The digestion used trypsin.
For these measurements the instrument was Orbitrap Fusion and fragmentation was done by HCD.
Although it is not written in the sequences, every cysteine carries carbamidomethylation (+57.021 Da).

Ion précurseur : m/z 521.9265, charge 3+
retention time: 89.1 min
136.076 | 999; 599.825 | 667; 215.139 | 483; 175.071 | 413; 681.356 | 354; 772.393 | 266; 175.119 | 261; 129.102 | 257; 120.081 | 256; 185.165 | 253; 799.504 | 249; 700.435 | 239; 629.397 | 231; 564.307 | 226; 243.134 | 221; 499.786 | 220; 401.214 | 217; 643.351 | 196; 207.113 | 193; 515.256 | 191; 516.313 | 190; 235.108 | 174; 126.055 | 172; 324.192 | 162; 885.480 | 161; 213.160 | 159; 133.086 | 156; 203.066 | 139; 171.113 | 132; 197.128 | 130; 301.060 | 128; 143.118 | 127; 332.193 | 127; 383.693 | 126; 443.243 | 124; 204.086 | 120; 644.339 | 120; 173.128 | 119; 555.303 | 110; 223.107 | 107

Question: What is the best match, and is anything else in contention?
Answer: DSYAELLEKNPER
Probability correct: 0.99
Alternative assignments: none close

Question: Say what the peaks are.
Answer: 175.119 is y1, 401.214 is y3, 515.256 is y4, 643.351 is y5, 772.393 is y6, 885.480 is y7, 443.243 is y7 2+, 499.786 is y8 2+, 564.307 is y9 2+, 599.825 is y10 2+, 681.356 is y11 2+, 203.066 is b2, 555.303 is y9-H2O 2+, 175.071 is a2, 207.113 is int. YA-CO, 215.139 is int. EL-CO, 235.108 is int. YA, 243.134 is int. EL, 136.076 is Y immonium

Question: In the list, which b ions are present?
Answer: b2.